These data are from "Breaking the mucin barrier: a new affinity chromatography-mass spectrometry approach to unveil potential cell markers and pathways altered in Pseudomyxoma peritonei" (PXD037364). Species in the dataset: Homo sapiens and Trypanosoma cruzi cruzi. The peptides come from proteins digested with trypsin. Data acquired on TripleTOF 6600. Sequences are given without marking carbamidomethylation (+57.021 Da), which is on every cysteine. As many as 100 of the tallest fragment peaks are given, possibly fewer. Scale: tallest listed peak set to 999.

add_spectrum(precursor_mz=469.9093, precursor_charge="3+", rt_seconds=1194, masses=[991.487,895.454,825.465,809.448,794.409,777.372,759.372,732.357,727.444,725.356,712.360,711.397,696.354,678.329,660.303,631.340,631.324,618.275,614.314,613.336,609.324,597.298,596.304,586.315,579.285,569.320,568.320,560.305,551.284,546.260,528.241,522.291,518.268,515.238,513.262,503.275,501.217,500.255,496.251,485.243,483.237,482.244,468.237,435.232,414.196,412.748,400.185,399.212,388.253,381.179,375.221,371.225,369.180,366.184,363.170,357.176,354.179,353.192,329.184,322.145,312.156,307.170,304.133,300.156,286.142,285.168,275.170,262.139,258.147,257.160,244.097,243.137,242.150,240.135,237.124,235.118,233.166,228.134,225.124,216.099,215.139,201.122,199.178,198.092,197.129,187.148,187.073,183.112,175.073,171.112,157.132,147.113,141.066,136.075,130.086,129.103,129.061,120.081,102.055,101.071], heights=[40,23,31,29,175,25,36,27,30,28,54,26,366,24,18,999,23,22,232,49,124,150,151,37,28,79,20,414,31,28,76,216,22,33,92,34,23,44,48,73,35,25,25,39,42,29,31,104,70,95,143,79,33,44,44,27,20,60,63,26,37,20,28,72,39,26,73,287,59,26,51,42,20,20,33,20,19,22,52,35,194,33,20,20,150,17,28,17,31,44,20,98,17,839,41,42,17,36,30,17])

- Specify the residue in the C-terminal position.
  The residue is lysine (K).

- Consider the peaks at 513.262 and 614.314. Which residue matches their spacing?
  The step is 101.052; threonine (T) has residue mass 101.048 and matches it.

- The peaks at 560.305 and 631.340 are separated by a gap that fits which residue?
  The spacing comes out at 71.035. That corresponds to alanine (A), residue mass 71.037.

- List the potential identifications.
  LGEVNTYAGDLQK 99%

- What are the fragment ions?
  immonium Q: 101.071
immonium E: 102.055
y1-H2O: 129.103
y1-NH3: 130.086
immonium Y: 136.075
y1: 147.113
b2: 171.112
int GE: 187.073
int NT: 216.099
int LQ: 242.150
y4-H2O^2: 243.137
y2-H2O: 257.160
y2-NH3: 258.147
y2: 275.170
int GEV: 286.142
b3: 300.156
y6-H2O^2: 307.170
int DLQ: 357.176
y3-NH3: 371.225
y3: 388.253
int GEVN: 400.185
int GDLQ: 414.196
y9-H2O^2: 496.251
y4: 503.275
b5: 513.262
y5: 560.305
a6: 586.315
b6-H2O: 596.304
b6-NH3: 597.298
y6-H2O: 613.336
b6: 614.314
y6: 631.340
b7-H2O: 759.372
b7: 777.372
y7: 794.409
y8: 895.454
y9-H2O: 991.487

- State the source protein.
  Apolipoprotein A-IV (APOA4, P06727, Homo sapiens), residues 66 to 78.